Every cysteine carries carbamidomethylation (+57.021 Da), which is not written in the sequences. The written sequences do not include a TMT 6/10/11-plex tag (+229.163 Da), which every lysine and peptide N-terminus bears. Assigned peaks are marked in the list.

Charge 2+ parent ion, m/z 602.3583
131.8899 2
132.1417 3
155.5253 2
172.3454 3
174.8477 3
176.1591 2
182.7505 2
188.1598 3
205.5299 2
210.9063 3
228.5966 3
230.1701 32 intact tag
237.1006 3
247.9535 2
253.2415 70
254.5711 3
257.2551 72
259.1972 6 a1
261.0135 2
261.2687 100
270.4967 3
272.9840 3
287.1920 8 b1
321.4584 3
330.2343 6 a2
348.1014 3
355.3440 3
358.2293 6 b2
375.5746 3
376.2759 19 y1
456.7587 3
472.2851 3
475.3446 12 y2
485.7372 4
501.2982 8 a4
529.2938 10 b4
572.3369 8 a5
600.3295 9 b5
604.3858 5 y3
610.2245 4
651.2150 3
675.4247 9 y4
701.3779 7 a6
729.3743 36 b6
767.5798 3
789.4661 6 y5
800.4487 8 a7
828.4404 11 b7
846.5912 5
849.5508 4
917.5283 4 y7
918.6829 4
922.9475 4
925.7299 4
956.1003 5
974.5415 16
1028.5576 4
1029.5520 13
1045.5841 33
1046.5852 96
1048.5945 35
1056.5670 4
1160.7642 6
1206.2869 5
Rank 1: GAGNAEVK (very strong, 99%)
Chemical formula: C46[13C]8H92N12[15N]2O16
Theoretical neutral mass: 1202.7025 Da
Error: -0.4 ppm
Share of listed intensity explained: 27%
Bond coverage: 7 of 7
Protein match: Calponin-homology (CH) domain-containing protein (MGAL_10B092334B, A0A8B6CEG0)
Order taken from the database: none

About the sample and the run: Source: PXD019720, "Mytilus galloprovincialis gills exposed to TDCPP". Organism(s): Mytilus galloprovincialis. The sample: run type: fraction series; material: gills; mixed conditions: control, solvent control (acetone) and TDCPP 10 µg/L at 7 and 28 days; extract: high pH reversed-phase peptide fraction; fraction: fraction 3. Peptides were produced with trypsin as the protease. The instrument used was LTQ Orbitrap Elite.